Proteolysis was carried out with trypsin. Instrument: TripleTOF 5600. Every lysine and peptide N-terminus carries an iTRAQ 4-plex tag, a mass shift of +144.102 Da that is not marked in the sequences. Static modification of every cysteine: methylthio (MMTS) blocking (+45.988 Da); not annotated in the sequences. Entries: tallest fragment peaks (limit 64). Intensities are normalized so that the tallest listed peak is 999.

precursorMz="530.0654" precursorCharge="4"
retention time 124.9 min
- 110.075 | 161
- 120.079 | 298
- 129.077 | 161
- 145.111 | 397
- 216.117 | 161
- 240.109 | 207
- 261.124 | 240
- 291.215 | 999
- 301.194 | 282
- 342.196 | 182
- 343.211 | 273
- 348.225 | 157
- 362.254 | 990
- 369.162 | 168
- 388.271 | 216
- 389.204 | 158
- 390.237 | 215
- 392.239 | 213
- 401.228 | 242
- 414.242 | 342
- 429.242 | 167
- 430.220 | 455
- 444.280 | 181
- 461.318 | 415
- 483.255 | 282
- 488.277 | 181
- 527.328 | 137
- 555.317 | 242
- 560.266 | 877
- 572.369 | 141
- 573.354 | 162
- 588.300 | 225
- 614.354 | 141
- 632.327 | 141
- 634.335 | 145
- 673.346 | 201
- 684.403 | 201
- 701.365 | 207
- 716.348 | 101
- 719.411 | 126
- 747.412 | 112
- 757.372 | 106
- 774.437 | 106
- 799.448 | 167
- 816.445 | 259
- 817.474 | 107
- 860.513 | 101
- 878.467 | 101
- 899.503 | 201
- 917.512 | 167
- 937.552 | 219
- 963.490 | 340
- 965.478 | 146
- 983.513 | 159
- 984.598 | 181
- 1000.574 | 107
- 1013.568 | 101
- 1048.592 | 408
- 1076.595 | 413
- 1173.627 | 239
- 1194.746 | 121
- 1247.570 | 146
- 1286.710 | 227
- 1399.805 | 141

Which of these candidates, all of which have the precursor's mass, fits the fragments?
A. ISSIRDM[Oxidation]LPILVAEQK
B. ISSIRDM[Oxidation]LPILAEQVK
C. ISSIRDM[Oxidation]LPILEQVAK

C, peptide ISSIRDM[Oxidation]LPILEQVAK.

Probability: 90%
Peak assignments:
  291.215 y1 +K
  362.254 y2 +A
  461.318 y3 +V
  963.490 b7
  1076.595 b8 +L
  1173.627 b9 +P
  1286.710 b10 +I
  1399.805 b11 +L
  414.242 b3-H2O
  527.328 b4-H2O
  684.403 b5-NH3
  799.448 b6-NH3
  899.503 b7-CH4SO
  1048.592 a8